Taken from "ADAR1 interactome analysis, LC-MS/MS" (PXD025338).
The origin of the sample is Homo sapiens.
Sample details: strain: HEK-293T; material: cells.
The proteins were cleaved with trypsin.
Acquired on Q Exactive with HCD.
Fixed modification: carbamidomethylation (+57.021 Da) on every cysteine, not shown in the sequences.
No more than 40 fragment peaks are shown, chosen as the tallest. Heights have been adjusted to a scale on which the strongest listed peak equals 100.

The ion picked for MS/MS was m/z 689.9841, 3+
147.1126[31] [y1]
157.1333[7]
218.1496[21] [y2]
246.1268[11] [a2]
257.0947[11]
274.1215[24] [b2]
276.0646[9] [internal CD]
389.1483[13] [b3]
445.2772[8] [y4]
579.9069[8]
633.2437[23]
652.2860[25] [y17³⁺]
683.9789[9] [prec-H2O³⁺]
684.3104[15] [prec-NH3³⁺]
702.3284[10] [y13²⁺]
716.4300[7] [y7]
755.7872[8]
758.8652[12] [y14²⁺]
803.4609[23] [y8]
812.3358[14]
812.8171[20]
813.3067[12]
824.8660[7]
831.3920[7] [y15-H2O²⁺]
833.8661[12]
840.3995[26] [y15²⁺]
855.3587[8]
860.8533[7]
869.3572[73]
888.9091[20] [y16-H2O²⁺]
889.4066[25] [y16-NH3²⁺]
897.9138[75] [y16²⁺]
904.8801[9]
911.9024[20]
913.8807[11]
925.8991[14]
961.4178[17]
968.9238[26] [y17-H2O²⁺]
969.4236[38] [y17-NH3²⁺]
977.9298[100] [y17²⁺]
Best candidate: ICDYLFNVSDSSALNLAK with a calcium ion in place of two protons (+37.947 Da) (unlocalised)
Confidence: 0.90
Neutral mass: 2066.930 Da